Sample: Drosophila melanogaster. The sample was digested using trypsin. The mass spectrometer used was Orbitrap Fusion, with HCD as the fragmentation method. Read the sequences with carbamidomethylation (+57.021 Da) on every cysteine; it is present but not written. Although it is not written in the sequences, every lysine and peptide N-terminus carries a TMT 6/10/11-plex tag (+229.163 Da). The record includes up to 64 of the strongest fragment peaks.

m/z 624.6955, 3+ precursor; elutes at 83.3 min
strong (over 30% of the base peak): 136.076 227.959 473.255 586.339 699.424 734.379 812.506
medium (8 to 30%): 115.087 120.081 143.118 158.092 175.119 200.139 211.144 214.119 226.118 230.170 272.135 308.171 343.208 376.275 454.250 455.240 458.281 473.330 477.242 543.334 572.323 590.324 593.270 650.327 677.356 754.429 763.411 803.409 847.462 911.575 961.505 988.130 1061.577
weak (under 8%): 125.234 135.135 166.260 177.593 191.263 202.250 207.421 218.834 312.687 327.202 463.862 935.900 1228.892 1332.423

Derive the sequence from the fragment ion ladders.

Precursor neutral mass is 1871.065 Da (m/z 624.6955, charge state 3+).

y series from the C-terminal end, starting value H2O + H+ (19.018):
y1 175.119: +156.101 = R
y? 477.242: +302.123 = a gap (residues unknown)
y? 590.324: +113.082 = L/I
y? 677.356: +87.032 = S
y? 734.379: +57.023 = G
y? 847.462: +113.083 = L/I
y? 961.505: +114.043 = N
Going from the last y ion to the whole peptide (MH+): 910.57 = a gap (residues unknown)

b ladder (N-terminus first), start = proton (1.007):
b2 473.255: +472.248 = tentatively D + Q, or E + N, or G + W, after taking off the terminal +229.16, order unknown
b3 586.339: +113.084 = L/I
b4 699.424: +113.085 = L/I
b5 812.506: +113.082 = L/I
b6 911.575: +99.069 = V

These singly charged ions give only part of the sequence: {472.248}LLLVNLGSL{302.123}R. L is written for L/I.

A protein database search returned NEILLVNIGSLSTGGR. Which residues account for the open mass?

Gap 472.248 -> (tmt)-NE (472.248)
Gap 302.123 -> STGG (302.123)
Peptide mass: 1871.068 Da (calculated).

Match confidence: almost certain, 99%
Fragment matches:
m/z 158.092: y1-NH3
m/z 175.119: y1
m/z 214.119: internal VN
m/z 230.170: whole tag
m/z 272.135: y3-NH3
m/z 327.202: internal LVN
m/z 455.240: b2-H2O
m/z 473.255: b2
m/z 477.242: y5
m/z 586.339: b3
m/z 590.324: y6
m/z 677.356: y7
m/z 699.424: b4
m/z 734.379: y8
m/z 812.506: b5
m/z 847.462: y9
m/z 911.575: b6
m/z 961.505: y10